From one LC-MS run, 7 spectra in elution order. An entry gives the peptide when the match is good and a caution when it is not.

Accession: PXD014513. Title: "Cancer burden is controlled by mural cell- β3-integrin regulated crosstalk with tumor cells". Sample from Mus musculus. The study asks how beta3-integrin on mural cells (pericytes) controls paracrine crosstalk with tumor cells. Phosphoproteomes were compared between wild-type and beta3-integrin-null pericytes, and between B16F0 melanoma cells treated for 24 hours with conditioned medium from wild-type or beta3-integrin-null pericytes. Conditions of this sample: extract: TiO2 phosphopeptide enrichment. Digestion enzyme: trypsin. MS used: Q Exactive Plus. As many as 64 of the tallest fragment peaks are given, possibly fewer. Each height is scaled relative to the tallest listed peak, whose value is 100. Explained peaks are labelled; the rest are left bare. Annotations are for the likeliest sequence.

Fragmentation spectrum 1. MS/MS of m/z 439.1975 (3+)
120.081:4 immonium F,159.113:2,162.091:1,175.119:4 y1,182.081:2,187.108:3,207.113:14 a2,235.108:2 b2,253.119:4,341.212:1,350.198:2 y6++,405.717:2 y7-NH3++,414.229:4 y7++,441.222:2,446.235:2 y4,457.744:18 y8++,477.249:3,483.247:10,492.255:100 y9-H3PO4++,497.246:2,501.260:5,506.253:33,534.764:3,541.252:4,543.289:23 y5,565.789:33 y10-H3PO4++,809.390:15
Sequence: SFS[Phospho]SQRPGVDR (good)
Elemental formula: C51H83N18O21P | Cleavages seen: 7 of 10 | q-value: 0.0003 | Taxon: Mus musculus | Measured neutral mass: 1314.571 Da | Order not shown by the fragments: S1-F2, G8-D10

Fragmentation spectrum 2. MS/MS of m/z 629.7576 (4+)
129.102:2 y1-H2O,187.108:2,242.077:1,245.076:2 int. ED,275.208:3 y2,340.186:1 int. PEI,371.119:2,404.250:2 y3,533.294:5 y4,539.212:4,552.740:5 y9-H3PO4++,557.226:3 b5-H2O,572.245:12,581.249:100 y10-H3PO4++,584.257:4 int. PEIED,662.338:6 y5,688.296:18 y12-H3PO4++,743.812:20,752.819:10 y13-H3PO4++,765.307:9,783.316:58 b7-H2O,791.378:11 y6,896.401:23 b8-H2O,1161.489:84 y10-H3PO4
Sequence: ESDDKPEIEDVGS[Phospho]DEEEEEKK (good)
Elemental formula: C98H155N24O51P | Cleavages seen: 5 of 20 | Taxon: Mus musculus | Measured neutral mass: 2515.001 Da | Order not shown by the fragments: E1-E15

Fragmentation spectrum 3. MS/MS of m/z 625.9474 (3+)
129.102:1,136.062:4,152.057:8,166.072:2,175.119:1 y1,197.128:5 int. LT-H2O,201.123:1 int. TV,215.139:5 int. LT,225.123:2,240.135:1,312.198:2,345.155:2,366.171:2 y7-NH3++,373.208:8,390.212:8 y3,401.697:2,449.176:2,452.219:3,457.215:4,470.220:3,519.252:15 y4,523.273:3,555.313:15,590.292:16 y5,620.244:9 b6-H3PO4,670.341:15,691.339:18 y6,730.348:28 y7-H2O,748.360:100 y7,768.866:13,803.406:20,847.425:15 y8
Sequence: KASS[Phospho]PS[Phospho]PLTVGTAESQR (tentative); or KAS[Phospho]SPS[Phospho]PLTVGTAESQR (speculative); or KAS[Phospho]S[Phospho]PSPLTVGTAESQR (speculative)
Too few site-determining ions to place the modification firmly.
Taxon: Mus musculus | Measured neutral mass: 1874.820 Da

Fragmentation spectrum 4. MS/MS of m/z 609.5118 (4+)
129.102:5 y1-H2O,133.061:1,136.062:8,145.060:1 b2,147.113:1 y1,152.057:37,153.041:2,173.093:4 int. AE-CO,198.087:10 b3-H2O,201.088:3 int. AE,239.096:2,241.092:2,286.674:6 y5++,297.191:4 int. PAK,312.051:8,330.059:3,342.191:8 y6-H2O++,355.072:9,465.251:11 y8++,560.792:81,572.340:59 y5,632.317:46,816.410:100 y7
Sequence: GSAEGS[Phospho]S[Phospho]DEEGKLVIDEPAKEK (speculative); or GS[Phospho]AEGSS[Phospho]DEEGKLVIDEPAKEK (speculative); or GS[Phospho]AEGS[Phospho]SDEEGKLVIDEPAKEK (speculative)
Too few site-determining ions to place the modification firmly.
Measured neutral mass: 2434.018 Da

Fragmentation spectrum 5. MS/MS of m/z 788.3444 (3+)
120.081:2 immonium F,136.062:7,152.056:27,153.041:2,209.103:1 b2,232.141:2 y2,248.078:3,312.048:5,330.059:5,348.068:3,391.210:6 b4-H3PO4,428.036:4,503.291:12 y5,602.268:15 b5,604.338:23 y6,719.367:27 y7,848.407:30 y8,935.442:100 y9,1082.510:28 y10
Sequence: AHS[Phospho]LLFENSDSFSEDTGTLGR (good)
Elemental formula: C97H148N27O40P | Cleavages seen: 9 of 20 | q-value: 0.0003 | Taxon: Mus musculus | Measured neutral mass: 2362.011 Da | Order not shown by the fragments: A1-H2, S3-L5, F6-S11, G17-L19, G20-R21

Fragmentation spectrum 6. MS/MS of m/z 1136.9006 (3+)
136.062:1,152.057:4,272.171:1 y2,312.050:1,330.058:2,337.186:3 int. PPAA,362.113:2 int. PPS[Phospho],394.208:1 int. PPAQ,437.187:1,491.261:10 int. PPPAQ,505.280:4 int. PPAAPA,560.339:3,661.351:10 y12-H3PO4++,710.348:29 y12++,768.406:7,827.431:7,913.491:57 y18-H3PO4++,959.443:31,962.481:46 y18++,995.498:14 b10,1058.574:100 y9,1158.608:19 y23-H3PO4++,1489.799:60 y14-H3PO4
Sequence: NQQQGLTGPAPPPAQPPAAPAPPS[Phospho]PPFGFQLPR (tentative)
Measured neutral mass: 3407.680 Da

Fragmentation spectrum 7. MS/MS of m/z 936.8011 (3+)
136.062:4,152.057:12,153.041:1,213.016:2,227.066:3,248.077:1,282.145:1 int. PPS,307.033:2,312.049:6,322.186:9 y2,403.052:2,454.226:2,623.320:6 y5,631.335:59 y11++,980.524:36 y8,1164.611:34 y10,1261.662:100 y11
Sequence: TPVSSTLPVATQS[Phospho]PTPPSPLFSVDFR (speculative); or T[Phospho]PVSSTLPVATQSPTPPSPLFSVDFR (speculative); or TPVSS[Phospho]TLPVATQSPTPPSPLFSVDFR (speculative); or TPVS[Phospho]STLPVATQSPTPPSPLFSVDFR (speculative)
Too few site-determining ions to place the modification firmly.
Measured neutral mass: 2807.381 Da